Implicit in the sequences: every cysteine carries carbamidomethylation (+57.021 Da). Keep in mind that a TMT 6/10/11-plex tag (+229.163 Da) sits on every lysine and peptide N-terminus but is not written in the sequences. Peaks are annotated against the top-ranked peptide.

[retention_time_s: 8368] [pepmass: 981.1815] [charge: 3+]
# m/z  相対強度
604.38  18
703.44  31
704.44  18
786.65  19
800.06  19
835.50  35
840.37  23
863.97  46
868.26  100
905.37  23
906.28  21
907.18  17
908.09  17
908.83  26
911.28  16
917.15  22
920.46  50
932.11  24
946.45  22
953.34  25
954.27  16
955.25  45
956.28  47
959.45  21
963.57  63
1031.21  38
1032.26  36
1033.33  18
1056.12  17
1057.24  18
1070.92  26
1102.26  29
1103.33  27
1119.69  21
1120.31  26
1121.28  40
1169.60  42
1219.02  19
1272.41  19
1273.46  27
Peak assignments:
- y4, 703.44
- y7 +TQV, 1031.21
- y8 +A, 1102.26
- y10 +GI, 1272.41
- y16(2+), 955.25
- b6, 917.15
- b12(2+), 800.06
- b13(2+) +A, 835.50
- b14(2+) +G, 863.97
- b15(2+) +I, 920.46
- b16(2+) +A, 956.28
- b19(2+) +TQV, 1120.31
- b20(2+) +V, 1169.60
- b21(2+) +V, 1219.02
- b15-H2O(2+), 911.28
- y4 iso1, 704.44
Call: GETTLWN[Deamidated]PGCDHAGIATQVVVEK [95%]
Chemical formula: C123[13C]8H207N31[15N]2O41S
Share of listed intensity explained: 43%
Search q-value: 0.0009
Protein match: Valine--tRNA ligase (VARS1, P26640)
Taxon: Homo sapiens
Measured neutral mass: 2940.523 Da

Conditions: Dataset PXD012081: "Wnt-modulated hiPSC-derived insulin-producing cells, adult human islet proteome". Organism: Homo sapiens. Sample details: run type: fraction series; material: hiPSC-derived pancreatic endocrine cells and adult pancreatic islets (mixed in TMT pool); extract: basic pH reversed-phase peptide fraction. Cleaved with trypsin. Which instrument and fragmentation? Orbitrap Fusion and CID. Fragment masses are of low resolution, good to about 0.5 m/z.